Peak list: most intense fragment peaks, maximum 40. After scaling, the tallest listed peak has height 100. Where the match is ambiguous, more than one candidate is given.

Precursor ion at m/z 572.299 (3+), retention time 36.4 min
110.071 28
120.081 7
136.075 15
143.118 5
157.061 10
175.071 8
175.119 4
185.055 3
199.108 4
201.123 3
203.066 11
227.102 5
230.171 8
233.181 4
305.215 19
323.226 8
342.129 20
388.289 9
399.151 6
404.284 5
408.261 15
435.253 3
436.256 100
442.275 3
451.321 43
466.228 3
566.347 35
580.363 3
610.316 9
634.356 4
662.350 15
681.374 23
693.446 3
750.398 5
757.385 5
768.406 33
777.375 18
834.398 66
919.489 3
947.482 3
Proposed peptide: [+304.2071]-MPEDGLSDDK[+304.2071] - 99%
Modified residues: a TMTpro tag on the N-terminus and a TMTpro tag on K10 | Molecular formula: C60[13C]14H121N13[15N]4O26S | Calculated monoisotopic mass: 1713.8740 Da | Matched intensity: 77% | Cleavages seen: 8 of 9 | Taxon: Homo sapiens | Order not shown by the fragments: P2-E3
Annotated peaks: 451.321 y1; 566.347 y2; 681.374 y3; 768.406 y4; 436.256 b1; 662.350 b3; 777.375 b4; 834.398 b5; 947.482 b6; 750.398 y4-H2O; 408.261 a1; 634.356 a3; 919.489 a6; 175.071 int(SD-CO); 185.055 int(SD-H2O); 199.108 int(PE-CO); 201.123 int(LS); 203.066 int(SD); 227.102 int(PE); 342.129 int(PED); 399.151 int(PEDG); 305.215 cleaved tag

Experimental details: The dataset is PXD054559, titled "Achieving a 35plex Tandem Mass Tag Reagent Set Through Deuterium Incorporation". Sample: Homo sapiens. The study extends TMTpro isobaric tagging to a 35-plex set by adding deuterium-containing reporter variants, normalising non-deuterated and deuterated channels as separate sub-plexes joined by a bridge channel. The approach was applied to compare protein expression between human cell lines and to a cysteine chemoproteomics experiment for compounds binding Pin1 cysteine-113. Experimental condition: material: cells. Digestion protease: trypsin. The spectra were recorded with HCD fragmentation.